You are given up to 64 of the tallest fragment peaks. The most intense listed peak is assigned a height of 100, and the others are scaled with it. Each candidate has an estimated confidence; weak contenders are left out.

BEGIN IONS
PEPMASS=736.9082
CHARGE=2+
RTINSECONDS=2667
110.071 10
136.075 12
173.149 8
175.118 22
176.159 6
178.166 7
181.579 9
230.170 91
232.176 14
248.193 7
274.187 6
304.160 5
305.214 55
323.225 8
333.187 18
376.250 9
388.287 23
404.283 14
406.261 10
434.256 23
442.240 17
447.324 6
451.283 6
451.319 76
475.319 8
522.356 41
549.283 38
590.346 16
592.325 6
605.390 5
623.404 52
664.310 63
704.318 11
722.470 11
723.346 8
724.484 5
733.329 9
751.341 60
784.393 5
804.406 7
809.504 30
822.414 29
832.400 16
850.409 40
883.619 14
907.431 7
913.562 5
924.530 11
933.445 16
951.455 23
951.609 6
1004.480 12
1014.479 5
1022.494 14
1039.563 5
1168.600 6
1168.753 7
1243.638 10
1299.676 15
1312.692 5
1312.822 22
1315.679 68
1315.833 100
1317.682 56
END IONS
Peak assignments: 451.32 y1 +K[+304.2071], 522.36 y2 +A, 623.40 y3 +T, 722.47 y4 +V, 809.50 y5 +S, 924.53 y6 +D, 1039.56 y7 +D, 434.26 b1 +[+304.2071]-E, 549.28 b2 +D, 664.31 b3 +D, 751.34 b4 +S, 850.41 b5 +V, 951.46 b6 +T, 1022.49 b7 +A, 605.39 y3-H2O, 733.33 b4-H2O, 832.40 b5-H2O, 933.45 b6-H2O, 1004.48 b7-H2O, 406.26 a1, 723.35 a4, 822.41 a5, 305.21 whole tag
Rank 1: [+304.2071]-EDDSVTAK[+304.2071] (confidence 99%)
Elemental formula: C50[13C]14H107N11[15N]4O23 | Monoisotopic mass: 1471.8015 Da | Error: +0.2 ppm | Cleavages seen: 7 of 7 | Measured neutral mass: 1471.802 Da

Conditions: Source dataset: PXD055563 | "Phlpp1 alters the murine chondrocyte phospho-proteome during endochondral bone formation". The sample comes from Mus musculus. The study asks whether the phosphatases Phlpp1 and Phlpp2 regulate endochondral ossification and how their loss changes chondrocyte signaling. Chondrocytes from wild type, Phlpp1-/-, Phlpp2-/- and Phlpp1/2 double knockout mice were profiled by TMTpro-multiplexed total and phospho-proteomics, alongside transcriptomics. Sample conditions: material: chondrocytes; extract: total protein (unenriched); fraction: 02. Digestion was done with trypsin. The spectra were recorded on Orbitrap Fusion Lumos.